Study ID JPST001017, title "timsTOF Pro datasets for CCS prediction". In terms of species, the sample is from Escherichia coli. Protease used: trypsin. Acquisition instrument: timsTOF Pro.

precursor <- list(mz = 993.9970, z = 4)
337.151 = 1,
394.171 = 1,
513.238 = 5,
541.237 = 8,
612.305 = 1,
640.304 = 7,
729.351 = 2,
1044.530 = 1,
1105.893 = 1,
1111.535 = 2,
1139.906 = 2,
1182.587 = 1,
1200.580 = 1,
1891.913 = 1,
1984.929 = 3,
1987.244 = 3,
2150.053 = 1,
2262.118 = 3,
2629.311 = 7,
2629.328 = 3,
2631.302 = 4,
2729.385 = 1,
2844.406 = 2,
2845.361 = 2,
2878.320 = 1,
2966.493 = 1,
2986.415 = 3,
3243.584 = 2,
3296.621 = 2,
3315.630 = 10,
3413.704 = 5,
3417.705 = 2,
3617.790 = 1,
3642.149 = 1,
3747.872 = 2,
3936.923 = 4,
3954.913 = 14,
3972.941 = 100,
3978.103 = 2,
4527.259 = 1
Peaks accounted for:
m/z 612.305: y(15)³⁺
m/z 1891.913: y(16) +G
m/z 2262.118: y(20)
m/z 2629.328: y(24)
m/z 2844.406: y(26) +NT
m/z 3315.630: y(31)
m/z 1105.893: y(31)³⁺
m/z 729.351: b(7)
m/z 3243.584: b(31)
m/z 1200.580: b(34)³⁺ +NEL
m/z 337.151: b(3)-H2O
m/z 394.171: b(4)-H2O
m/z 541.237: b(5)-H2O
m/z 640.304: b(6)-H2O
m/z 1111.535: b(11)-H2O
m/z 2631.302: b(26)-NH3
m/z 3972.941: precursor
Best candidate: EPQGFVADATINTPNGVLVASGKHEDM(+15.99)YTAINELINK (90%)
Mods: oxidation on M27; Chemical formula: C173H274N46O59S; Monoisotopic mass: 3971.9575 Da; Precursor error: +0.4 ppm; Matched intensity: 69%; Bonds covered: 9 of 36; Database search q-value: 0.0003; Source protein: Ribosome-associated factor Y (yfiA, P0AD51); Protein's organism: Escherichia coli; Stretches of unproven order: E1-V6, D8-I11, N12-T13, P14-V17, L18-S21, K23-I31, N32-L34, I35-K37